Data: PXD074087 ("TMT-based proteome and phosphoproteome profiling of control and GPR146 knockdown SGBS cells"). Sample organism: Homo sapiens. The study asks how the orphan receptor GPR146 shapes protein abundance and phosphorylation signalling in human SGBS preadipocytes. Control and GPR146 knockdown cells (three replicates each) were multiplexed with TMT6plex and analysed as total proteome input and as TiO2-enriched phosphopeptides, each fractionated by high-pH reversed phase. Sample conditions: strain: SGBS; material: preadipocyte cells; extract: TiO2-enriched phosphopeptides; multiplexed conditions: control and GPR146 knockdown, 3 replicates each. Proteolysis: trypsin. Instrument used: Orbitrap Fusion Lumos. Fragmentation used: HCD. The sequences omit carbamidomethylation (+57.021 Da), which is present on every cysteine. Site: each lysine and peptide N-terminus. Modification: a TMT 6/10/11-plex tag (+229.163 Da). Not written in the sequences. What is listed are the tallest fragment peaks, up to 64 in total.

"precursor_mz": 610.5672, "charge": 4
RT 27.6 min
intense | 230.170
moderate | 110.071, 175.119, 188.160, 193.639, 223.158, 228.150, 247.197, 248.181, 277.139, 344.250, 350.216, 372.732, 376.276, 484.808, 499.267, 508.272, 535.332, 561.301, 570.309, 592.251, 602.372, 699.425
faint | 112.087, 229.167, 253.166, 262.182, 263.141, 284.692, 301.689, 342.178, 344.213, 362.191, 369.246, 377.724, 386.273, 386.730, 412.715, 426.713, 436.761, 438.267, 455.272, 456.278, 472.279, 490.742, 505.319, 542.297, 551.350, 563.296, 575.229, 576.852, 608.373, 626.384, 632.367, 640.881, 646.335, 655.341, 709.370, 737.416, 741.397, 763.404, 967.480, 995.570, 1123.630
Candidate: RS[Phospho]LGEQDQM[Oxidation]TLRPPEK (very high, 99%)
Matched intensity: 51% | Organism: Homo sapiens | Neutral mass: 2438.240 Da | Residues whose order the peaks leave open: L3-G4, D7-M9, L11-R12
Assignments: 112.087: Imm-R-NH3; 193.639: b_1(2+); 228.150: b_2-H3PO4(2+); 230.170: whole tag; 253.166: y_2(2+); 277.139: b_2(2+); 284.692: b_3-H3PO4(2+); 301.689: y_3(2+); 350.216: y_4(2+); 362.191: b_4(2+); 376.276: y_1; 377.724: b_5-H3PO4(2+); 386.273: b_1; 426.713: b_5(2+); 484.808: y_6(2+); 490.742: b_6(2+); 499.267: b_7-H3PO4(2+); 505.319: y_2; 535.332: y_7(2+); 563.296: b_8-H3PO4(2+); 602.372: y_3; 699.425: y_4